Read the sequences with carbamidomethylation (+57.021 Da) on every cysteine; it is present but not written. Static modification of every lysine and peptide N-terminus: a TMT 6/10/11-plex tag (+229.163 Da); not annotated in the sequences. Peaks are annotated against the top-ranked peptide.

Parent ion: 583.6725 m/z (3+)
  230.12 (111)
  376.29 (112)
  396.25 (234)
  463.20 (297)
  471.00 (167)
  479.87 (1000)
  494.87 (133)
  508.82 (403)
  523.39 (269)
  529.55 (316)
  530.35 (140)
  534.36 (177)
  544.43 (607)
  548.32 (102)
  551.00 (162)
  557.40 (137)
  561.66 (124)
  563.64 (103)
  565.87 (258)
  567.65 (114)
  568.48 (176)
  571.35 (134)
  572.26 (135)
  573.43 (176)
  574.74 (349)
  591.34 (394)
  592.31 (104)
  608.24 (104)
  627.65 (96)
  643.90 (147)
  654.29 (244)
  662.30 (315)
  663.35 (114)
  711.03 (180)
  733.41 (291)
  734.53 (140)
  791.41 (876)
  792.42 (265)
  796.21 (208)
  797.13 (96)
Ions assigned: 376.29 [y1]; 463.20 [y2]; 534.36 [y3]; 591.34 [y4]; 733.41 [y6]; 479.87 [y8^2+]; 548.32 [y9^2+]; 711.03 [y12^2+]; 654.29 [b4]; 791.41 [b5]; 396.25 [b5^2+]; 508.82 [b7^2+]; 544.43 [b8^2+]; 608.24 [b10^2+]; 643.90 [b11^2+]; 662.30 [y5 or y11^2+]; 592.31 [y4 13C]; 734.53 [y6 13C]; 792.42 [b5 13C]
Candidate: VPVEHPQAAGASK
Estimated probability: 99%
Next best: none
Precursor mass error: -1.7 ppm
Share of listed intensity explained: 63%
Protein match: Leucine-rich repeat and WD repeat-containing protein 1 (LRWD1, Q8BUI3)
Protein positions: 212-224
Taxon: Mus musculus

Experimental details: Sample origin: Mus musculus. The study tests whether alternative complement pathway factor B (Cfb) is needed for sub-RPE deposit formation in Efemp1 R345W knock-in mice, a model with features of age-related macular degeneration. Eye proteomes from aged mice of different genotypes were compared by TMT11 multiplexed quantitative proteomics. All runs are fractions of one pooled labelled sample. Protease: trypsin. Fragmentation by CID; spectra measured on Orbitrap Fusion Lumos. The fragment scans are low resolution (about ±0.5 m/z).